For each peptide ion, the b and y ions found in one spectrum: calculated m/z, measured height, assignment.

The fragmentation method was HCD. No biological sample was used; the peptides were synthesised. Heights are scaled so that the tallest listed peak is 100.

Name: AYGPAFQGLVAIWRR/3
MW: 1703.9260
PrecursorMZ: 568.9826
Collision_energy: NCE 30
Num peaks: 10
175.119 2 y1
235.108 15 b2
292.129 5 b3
485.801 7 y8^2
549.830 12 y9^2
623.364 20 y10^2
658.883 20 y11^2
707.409 24 y12^2
735.920 100 y13^2
817.452 4 y14^2

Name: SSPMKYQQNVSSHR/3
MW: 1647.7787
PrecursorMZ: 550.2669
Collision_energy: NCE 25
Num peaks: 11
175.071 23 b2
399.210 4 y3
486.242 35 y4
532.745 4 b9^2
559.771 4 y9^2
582.279 4 b10^2
585.310 8 y5
623.818 8 y10^2
689.338 10 y11^2
699.353 6 y6
737.865 100 y12^2

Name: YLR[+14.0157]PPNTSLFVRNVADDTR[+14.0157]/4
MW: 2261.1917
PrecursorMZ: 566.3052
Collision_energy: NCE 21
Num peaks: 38
277.155 11 b2
290.182 17 y2
378.214 13 b6^2
402.879 2 y10^3
405.209 1 y3
428.737 21 b7^2
440.574 4 y11^3
447.271 3 b3
469.584 1 y12^3
472.253 20 b8^2
480.746 1 y8^2
503.267 5 y13^3
520.236 6 y4
524.960 2 b13^3
528.795 19 b9^2
530.281 14 y9^2
557.982 4 b14^3
581.662 3 b15^3
591.273 8 y5
602.330 6 b10^2
603.815 68 y10^2
605.983 9 y16^3
620.004 1 b16^3
651.864 1 b11^2
658.346 4 b17^3
660.357 58 y11^2
662.689 100 y17^3
700.383 31 y18^3
703.873 36 y12^2
754.397 17 y13^2
755.420 9 b6
786.936 4 b13^2
811.418 3 y14^2
836.470 4 b14^2
856.468 3 b7
929.502 4 b16^2
943.500 6 b8
1056.584 1 b9

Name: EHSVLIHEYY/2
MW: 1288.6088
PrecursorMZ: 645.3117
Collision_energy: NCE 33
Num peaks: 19
182.081 20 y1
267.109 100 b2
345.145 16 y2
354.141 14 b3
408.722 34 b7^2
453.209 9 b4
473.243 26 b8^2
474.187 1 y3
554.775 3 b9^2
566.293 23 b5
580.790 6 y9^2
611.246 33 y4
679.377 52 b6
724.330 7 y5
816.436 7 b7
837.414 6 y6
936.483 4 y7
945.479 5 b8
1023.515 14 y8

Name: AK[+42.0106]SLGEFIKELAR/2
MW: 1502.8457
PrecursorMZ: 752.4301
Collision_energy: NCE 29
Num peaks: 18
175.119 12 y1
242.150 85 b2
246.156 5 y2
329.182 49 b3
359.240 22 y3
488.283 20 y4
531.801 7 y9^2
588.343 19 y10^2
616.378 26 y5
631.859 52 y11^2
716.912 24 y12^2
729.462 19 y6
876.530 33 y7
1005.573 23 y8
1062.594 87 y9
1145.620 5 b10
1175.678 34 y10
1262.710 100 y11

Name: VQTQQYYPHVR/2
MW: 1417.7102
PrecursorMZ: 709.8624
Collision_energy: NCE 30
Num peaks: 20
175.119 15 y1
228.134 50 b2
274.187 7 y2
329.182 12 b3
411.246 6 y3
457.241 3 b4
508.299 100 y4
545.775 2 y8^2
585.299 6 b5
596.299 15 y9^2
660.328 6 y10^2
671.362 40 y5
748.362 5 b6
834.426 54 y6
911.426 3 b7
962.484 56 y7
1090.543 29 y8
1145.537 2 b9
1191.591 85 y9
1244.606 3 b10

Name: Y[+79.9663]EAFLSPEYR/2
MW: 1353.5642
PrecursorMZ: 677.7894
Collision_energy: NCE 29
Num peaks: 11
175.119 5 y1
338.182 11 y2
373.080 66 b2
444.117 51 b3
564.278 52 y4
591.185 11 b4
651.310 100 y5
704.269 5 b5
764.394 72 y6
911.462 58 y7
982.499 57 y8

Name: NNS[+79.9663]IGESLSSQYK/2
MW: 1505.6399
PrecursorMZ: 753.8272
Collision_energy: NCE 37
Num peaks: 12
147.113 28 y1
229.093 24 b2
310.176 46 y2
396.091 15 b3
438.235 11 y3
525.267 39 y4
612.299 64 y5
725.383 28 y6
812.415 47 y7
941.457 20 y8
998.479 100 y9
1111.563 13 y10

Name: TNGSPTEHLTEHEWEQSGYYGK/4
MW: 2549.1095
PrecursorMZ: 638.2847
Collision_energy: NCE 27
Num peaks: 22
147.113 9 y1
204.134 9 y2
216.098 35 b2
273.119 4 b3
360.151 4 b4
367.198 10 y3
587.282 10 y5
621.948 5 y15^3
674.314 19 y6
692.302 6 y11^2
698.645 5 y17^3
730.996 100 y18^3
760.006 12 y19^3
779.014 100 y20^3
802.373 9 y7
807.347 9 y13^2
817.028 20 y21^3
863.889 4 y14^2
931.416 11 y8
932.418 15 y15^2
1095.990 11 y18^2
1117.495 9 y9

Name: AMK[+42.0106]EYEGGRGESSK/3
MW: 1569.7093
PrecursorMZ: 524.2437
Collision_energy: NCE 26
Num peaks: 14
147.113 2 y1
203.085 7 b2
234.145 1 y2
321.177 2 y3
373.190 9 b3
389.196 4 y8^2
453.717 2 y9^2
502.233 1 b4
535.249 17 y10^2
599.770 43 y11^2
684.823 100 y12^2
750.343 7 y13^2
906.428 1 y9
1069.491 1 y10